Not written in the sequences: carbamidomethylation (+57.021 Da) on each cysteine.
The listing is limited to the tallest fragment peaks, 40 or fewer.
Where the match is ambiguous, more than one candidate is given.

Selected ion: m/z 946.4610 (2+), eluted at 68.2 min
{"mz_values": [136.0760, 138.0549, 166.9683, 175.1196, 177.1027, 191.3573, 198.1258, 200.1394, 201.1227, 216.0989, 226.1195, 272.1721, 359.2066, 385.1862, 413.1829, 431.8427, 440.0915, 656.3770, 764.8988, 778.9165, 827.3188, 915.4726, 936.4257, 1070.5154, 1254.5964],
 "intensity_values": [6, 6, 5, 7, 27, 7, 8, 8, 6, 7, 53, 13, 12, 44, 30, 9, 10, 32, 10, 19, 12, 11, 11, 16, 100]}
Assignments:
175.12  y1
198.13  internal-PQ-CO
201.12  internal-SL
226.12  internal-PQ
272.17  y2
359.21  y3
385.19  a4
413.18  b4
656.38  y6
1070.52  y10
1254.60  y12
Call: [Gln->pyro-Glu]-QPGFPQPSPSDDPSLSPR 0.90
Modified residues: cyclisation to pyroglutamate on the N-terminus
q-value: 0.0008
From protein: Protein phosphatase 1 regulatory subunit 14A (Ppp1r14a, Q91VC7)
Protein positions: 121-138
Species: Mus musculus
Neutral mass: 1890.907 Da
Stretches of unproven order: Q1-F4, P5-Q6, P7-S8, P9-D12, P13-L15

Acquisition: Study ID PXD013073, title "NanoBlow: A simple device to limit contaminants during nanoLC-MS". This sample is of Mus musculus origin. Sample details: material: brain tryptic digest; dose: 100 ng peptide injected. For digestion, trypsin was used. Which instrument and fragmentation? Q Exactive and HCD.